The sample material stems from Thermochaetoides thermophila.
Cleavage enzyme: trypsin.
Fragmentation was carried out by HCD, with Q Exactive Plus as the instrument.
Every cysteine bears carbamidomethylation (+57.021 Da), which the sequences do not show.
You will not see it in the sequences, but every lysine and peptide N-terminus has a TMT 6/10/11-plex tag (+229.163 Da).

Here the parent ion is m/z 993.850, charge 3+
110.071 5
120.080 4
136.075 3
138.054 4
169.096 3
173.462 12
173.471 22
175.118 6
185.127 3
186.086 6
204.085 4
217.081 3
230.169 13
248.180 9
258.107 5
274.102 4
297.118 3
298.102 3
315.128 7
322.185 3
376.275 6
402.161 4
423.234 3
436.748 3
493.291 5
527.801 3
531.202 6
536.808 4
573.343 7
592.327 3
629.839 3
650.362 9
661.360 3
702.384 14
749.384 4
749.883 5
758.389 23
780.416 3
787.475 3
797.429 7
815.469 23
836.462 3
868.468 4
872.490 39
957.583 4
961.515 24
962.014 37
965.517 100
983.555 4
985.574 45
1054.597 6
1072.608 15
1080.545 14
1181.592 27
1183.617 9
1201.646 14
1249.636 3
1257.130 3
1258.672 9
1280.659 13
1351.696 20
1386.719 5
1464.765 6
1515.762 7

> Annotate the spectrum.
y1 +R = 175.118; y2 +F = 322.185; y3 +T = 423.234; y6 +GAV = 650.362; y7 +F = 797.429; y8 +A = 868.468; y9 +P = 965.517; y10 +D = 1080.545; y11 +T = 1181.592; y12 +V = 1280.659; y13 +A = 1351.696; b3 +TLE = 573.343; b4 +E = 702.384; b5 +L = 815.469; b6 +G = 872.490; b7 +L = 985.574; b8 +S = 1072.608; b9 +E = 1201.646; b10 +G = 1258.672; b11 +Q = 1386.719; b12 +E = 1515.762; b8-H2O = 1054.597; a5 = 787.475; a7 = 957.583; int PA = 169.096; int IA = 185.127; int GQ = 186.086; int SE = 217.081; int QE = 258.107; int SEG = 274.102; int EGQ-H2O = 297.118; int EGQ = 315.128; int SEGQ = 402.161; imm(F) = 120.080; intact tag = 230.169

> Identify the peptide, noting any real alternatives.
TLEELGLSEGQEIAVTDPAFGAVTFR
ID confidence: 99%
Other possibilities: none in contention